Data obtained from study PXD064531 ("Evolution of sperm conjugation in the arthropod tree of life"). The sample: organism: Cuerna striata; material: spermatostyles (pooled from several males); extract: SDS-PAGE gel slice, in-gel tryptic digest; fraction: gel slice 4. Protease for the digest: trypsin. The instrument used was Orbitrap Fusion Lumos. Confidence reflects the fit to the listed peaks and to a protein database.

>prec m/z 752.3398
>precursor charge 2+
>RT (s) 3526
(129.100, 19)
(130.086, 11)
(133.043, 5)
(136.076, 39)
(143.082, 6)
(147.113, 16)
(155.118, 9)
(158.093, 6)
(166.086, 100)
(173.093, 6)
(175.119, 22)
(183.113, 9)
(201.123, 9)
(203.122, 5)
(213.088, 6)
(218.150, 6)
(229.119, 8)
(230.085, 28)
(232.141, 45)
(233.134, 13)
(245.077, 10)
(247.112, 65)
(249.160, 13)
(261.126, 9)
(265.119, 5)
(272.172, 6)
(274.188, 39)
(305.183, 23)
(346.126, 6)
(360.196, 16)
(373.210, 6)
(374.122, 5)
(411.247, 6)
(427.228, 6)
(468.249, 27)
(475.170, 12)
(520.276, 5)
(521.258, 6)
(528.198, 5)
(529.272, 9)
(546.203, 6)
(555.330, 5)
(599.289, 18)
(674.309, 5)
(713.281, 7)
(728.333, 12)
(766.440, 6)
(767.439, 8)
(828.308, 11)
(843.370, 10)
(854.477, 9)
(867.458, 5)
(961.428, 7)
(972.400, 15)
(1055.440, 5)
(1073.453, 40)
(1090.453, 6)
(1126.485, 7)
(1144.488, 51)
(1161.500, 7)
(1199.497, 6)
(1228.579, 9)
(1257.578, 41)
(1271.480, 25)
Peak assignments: 147.113 (y1+); 218.150 (y2+); 305.183 (y3+); 468.249 (y4+); 599.289 (y5+); 728.333 (y6+); 843.370 (y7+); 972.400 (y8+); 1073.453 (y9+); 1144.488 (y10+); 1257.578 (y11+); 247.112 (b2+); 360.196 (b3+); 1199.497 (b10+); 130.086 (y1-NH3+); 201.123 (y2-NH3+); 1055.440 (y9-H2O+); 1126.485 (y10-H2O+); 183.113 (b2-CH4SO+); 173.093 (int. AT); 233.134 (int. M[+15.9949]I-CO); 245.077 (int. ED); 261.126 (int. M[+15.9949]I); 346.126 (int. TED); 374.122 (int. EDE); 475.170 (int. TEDE); 136.076 (imm. Y)
Proposed peptide: VM[+15.9949]IATEDEMYSAK (prob. 99%)
Mods: oxidation on M2
Bonds covered: 11 of 12
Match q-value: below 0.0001
Observed mass: 1502.665 Da
Residues the ladder does not order: V1-M2